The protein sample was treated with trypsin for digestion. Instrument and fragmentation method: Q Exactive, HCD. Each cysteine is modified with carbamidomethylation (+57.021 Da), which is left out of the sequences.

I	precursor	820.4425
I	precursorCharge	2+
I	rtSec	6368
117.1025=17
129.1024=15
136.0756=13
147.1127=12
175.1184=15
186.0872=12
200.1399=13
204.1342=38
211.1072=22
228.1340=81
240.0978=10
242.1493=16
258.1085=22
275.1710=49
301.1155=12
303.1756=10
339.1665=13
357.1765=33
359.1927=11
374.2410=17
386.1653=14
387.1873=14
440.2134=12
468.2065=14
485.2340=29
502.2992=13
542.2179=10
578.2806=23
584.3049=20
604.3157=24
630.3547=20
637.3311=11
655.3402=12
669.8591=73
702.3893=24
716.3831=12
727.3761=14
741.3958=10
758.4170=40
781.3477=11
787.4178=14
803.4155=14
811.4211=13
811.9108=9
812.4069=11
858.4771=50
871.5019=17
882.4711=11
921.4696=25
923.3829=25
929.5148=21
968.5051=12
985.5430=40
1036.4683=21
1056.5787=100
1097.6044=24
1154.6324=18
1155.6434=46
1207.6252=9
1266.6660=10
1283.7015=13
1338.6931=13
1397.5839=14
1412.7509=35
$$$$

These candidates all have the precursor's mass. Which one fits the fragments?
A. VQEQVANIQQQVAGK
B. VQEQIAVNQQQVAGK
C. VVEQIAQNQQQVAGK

A, which is VQEQVANIQQQVAGK. The b and y ion matches total 19 for A, 15 for B and 9 for C.

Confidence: 0.99
Ions assigned:
m/z 147.1127: y1
m/z 204.1342: y2
m/z 275.1710: y3
m/z 374.2410: y4
m/z 502.2992: y5
m/z 630.3547: y6
m/z 758.4170: y7
m/z 871.5019: y8
m/z 985.5430: y9
m/z 1056.5787: y10
m/z 1155.6434: y11
m/z 1283.7015: y12
m/z 1412.7509: y13
m/z 228.1340: b2
m/z 357.1765: b3
m/z 485.2340: b4
m/z 584.3049: b5
m/z 655.3402: b6
m/z 882.4711: b8
m/z 129.1024: y1-H2O
m/z 741.3958: y7-NH3
m/z 968.5051: y9-NH3
m/z 211.1072: b2-NH3
m/z 339.1665: b3-H2O
m/z 468.2065: b4-NH3
m/z 637.3311: b6-H2O
m/z 200.1399: a2
m/z 186.0872: int AN
m/z 240.0978: int QE-H2O
m/z 242.1493: int IQ
m/z 258.1085: int QE
m/z 386.1653: int QEQ